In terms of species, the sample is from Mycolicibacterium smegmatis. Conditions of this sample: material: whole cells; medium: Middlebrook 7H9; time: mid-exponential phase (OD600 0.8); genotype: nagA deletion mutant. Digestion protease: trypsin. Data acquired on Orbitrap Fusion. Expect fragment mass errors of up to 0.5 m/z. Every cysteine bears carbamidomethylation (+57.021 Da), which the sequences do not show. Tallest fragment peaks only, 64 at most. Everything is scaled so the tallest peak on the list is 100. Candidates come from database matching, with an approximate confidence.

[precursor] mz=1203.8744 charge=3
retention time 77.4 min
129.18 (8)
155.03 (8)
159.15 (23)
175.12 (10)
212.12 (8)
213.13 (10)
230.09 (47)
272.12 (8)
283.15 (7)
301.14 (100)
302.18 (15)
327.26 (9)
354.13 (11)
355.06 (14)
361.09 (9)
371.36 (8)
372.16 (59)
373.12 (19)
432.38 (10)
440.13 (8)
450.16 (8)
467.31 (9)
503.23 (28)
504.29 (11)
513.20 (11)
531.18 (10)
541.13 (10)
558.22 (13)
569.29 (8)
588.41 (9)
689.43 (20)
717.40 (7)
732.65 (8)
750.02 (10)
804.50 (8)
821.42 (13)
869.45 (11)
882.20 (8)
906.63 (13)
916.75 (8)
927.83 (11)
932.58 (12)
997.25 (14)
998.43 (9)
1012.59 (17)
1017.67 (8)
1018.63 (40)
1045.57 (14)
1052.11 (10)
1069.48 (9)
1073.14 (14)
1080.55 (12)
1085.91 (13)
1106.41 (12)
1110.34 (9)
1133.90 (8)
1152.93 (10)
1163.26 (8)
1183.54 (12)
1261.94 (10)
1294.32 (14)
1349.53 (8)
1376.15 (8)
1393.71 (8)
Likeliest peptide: DNAAWPGLAQAEQLHGKEM(+15.99)SYNNYTDADAAWR
Confidence: very likely
Formula: C156H225N45O53S
Theoretical neutral mass: 3608.6015 Da
Bond coverage: 11 of 31
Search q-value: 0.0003
Source protein: Bifunctional purine biosynthesis protein PurH (purH, I7GFE4)
Residues: 242-273
Protein's organism: Mycolicibacterium smegmatis
Order not fixed by the main ion series: D1-N2, P6-L14, H15-T25, A27-D28
Identified fragments:
129.18 (8) <?>
155.03 (8) <?>
159.15 (23) <W immonium>
175.12 (10) <y1>
212.12 (8) <b2-H2O>
213.13 (10) <b2-NH3>
230.09 (47) <b2>
272.12 (8) <?>
283.15 (7) <b3-H2O>
301.14 (100) <b3>
302.18 (15) <?>
327.26 (9) <?>
354.13 (11) <b4-H2O>
355.06 (14) <b4-NH3>
361.09 (9) <y2>
371.36 (8) <?>
372.16 (59) <b4>
373.12 (19) <b4 M+1>
432.38 (10) <y3>
440.13 (8) <?>
450.16 (8) <?>
467.31 (9) <?>
503.23 (28) <y4>
504.29 (11) <y4 M+1>
513.20 (11) <?>
531.18 (10) <?>
541.13 (10) <b5-NH3>
558.22 (13) <b5>
569.29 (8) <?>
588.41 (9) <?>
689.43 (20) <y6>
717.40 (7) <?>
732.65 (8) <?>
750.02 (10) <?>
804.50 (8) <y7>
821.42 (13) <b16-H2O++>
869.45 (11) <?>
882.20 (8) <?>
906.63 (13) <?>
916.75 (8) <?>
927.83 (11) <?>
932.58 (12) <?>
997.25 (14) <?>
998.43 (9) <?>
1012.59 (17) <?>
1017.67 (8) <?>
1018.63 (40) <y27+++>
1045.57 (14) <?>
1052.11 (10) <?>
1069.48 (9) <?>
1073.14 (14) <y18++>
1080.55 (12) <?>
1085.91 (13) <?>
1106.41 (12) <?>
1110.34 (9) <?>
1133.90 (8) <?>
1152.93 (10) <?>
1163.26 (8) <?>
1183.54 (12) <?>
1261.94 (10) <?>
1294.32 (14) <?>
1349.53 (8) <?>
1376.15 (8) <?>
1393.71 (8) <?>